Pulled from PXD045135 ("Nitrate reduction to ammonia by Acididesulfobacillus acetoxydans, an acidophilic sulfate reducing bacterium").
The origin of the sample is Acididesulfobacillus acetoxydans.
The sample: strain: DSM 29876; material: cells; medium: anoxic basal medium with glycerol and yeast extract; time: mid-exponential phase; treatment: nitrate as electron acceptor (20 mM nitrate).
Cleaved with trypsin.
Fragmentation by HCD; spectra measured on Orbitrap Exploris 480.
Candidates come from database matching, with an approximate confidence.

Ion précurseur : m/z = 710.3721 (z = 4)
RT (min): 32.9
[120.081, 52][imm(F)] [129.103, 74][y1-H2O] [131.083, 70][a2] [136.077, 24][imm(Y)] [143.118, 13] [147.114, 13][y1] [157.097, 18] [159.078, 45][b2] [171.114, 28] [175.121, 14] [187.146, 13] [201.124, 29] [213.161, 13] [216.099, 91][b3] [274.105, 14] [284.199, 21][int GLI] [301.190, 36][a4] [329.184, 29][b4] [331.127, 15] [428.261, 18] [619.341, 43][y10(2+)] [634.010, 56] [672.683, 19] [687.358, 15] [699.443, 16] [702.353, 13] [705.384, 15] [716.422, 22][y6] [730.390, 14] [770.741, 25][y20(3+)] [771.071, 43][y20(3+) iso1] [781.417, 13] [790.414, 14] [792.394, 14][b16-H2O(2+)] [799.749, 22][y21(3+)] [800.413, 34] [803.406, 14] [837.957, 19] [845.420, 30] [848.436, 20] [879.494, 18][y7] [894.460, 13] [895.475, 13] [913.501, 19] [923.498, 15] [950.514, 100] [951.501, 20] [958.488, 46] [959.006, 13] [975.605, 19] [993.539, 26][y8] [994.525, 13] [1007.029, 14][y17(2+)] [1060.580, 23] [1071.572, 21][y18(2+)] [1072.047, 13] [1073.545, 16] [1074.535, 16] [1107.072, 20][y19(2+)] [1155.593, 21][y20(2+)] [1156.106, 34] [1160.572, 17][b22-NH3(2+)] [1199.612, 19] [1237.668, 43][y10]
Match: SAGLISPAEYAKDLNAPFNYVDQVKK (highly likely)
Chemical formula: C129H200N32O40 | Calculated monoisotopic mass: 2837.4600 Da | Error: -0.2 ppm | Share of listed intensity explained: 48% | Cleavages seen: 13 of 25 | Protein match: Penicillin-binding protein 1A (DEACI_2858, A0A8S0Y3L3) | Location: 248-273 | Observed mass: 2837.459 Da | Order not shown by the fragments: S1-A2, Y10-A16, P17-F18, V21-K25